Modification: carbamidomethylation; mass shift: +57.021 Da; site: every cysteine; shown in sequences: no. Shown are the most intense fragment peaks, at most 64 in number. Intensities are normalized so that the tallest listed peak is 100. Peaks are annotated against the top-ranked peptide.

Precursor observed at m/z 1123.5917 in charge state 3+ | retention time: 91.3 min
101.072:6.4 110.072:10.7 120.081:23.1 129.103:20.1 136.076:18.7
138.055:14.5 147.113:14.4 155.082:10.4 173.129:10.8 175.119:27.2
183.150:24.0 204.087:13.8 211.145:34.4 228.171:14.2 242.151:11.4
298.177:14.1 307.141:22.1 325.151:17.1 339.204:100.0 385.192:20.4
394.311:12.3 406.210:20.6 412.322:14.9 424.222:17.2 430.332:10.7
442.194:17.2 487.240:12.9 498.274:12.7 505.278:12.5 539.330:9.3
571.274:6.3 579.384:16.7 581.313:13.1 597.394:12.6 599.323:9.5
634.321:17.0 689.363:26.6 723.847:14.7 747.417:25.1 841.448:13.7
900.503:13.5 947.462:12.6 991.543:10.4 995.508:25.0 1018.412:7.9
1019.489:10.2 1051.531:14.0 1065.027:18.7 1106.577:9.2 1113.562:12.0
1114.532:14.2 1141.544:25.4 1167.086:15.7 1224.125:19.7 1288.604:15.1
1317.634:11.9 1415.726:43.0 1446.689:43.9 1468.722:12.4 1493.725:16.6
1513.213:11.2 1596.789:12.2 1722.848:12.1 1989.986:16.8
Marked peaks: y1 +R = 175.119 | y6 = 747.417 | y12 = 1446.689 | y12 2+ = 723.847 | y14 +YI = 1722.848 | y17 +PGI = 1989.986 | y17 2+ = 995.508 | y20 2+ +TIE = 1167.086 | y25 2+ = 1415.726 | b3 +SLP = 298.177 | a2 = 173.129 | int PLQ = 339.204 | int PGMV = 385.192 | int PGMVI = 498.274 | int PGMVIT = 599.323 | Q immonium = 101.072 | F immonium = 120.081 | Y immonium = 136.076
Proposed peptide: SLPLQPGMVITIEPGIYIPEDDKDAPEKFR 90%
Modified residues: none; Formula: C153H242N36O47S; Error: +4.7 ppm; Intensity explained: 39%; Source protein: Xaa-Pro aminopeptidase 3 (XPNPEP3, Q9NQH7); Location: 439-468; Species: Homo sapiens; Residues the ladder does not order: S1-P3, L4-Q5, P6-I10, T11-E13, P14-I16, Y17-I18, P19-D24, A25-F29

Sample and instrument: The sample material stems from Homo sapiens. Conditions of this sample: material: bladder tissue; method: LC-MS/MS, Q Exactive HF. Proteolysis was carried out with trypsin. Spectra were acquired by HCD fragmentation.